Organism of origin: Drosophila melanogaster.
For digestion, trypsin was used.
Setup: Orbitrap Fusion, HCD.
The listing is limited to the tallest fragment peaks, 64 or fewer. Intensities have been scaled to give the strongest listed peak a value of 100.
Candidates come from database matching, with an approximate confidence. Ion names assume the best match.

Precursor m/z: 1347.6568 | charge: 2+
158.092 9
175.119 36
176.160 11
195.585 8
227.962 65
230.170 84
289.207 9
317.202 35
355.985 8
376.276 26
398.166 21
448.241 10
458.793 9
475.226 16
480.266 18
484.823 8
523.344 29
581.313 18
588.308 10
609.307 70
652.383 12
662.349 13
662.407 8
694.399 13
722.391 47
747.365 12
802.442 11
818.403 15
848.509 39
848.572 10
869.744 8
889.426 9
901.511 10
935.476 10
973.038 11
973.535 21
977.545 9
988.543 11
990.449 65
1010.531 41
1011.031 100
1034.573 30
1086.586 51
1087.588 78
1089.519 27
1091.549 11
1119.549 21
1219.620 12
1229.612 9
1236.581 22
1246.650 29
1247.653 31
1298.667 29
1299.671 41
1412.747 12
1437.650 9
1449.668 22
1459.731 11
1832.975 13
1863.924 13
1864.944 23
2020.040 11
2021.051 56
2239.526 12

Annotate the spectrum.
{"376.276": "y1", "523.344": "y2", "652.383": "y3", "848.509": "y5", "977.545": "y6", "1034.573": "y7", "1246.650": "y9", "317.202": "b1", "448.241": "b2", "747.365": "b7", "818.403": "b8", "990.449": "b10", "1089.519": "b11", "1236.581": "b12", "289.207": "a1", "230.170": "tag ion", "1247.653": "y9 isotope"}

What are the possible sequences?
  [TMT6plex]-SMGGGAGAGDVFPDPDGEPVEFK[TMT6plex] (99%)

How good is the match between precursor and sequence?
Against the calculated m/z of 1347.6597, the error is -2.2 ppm.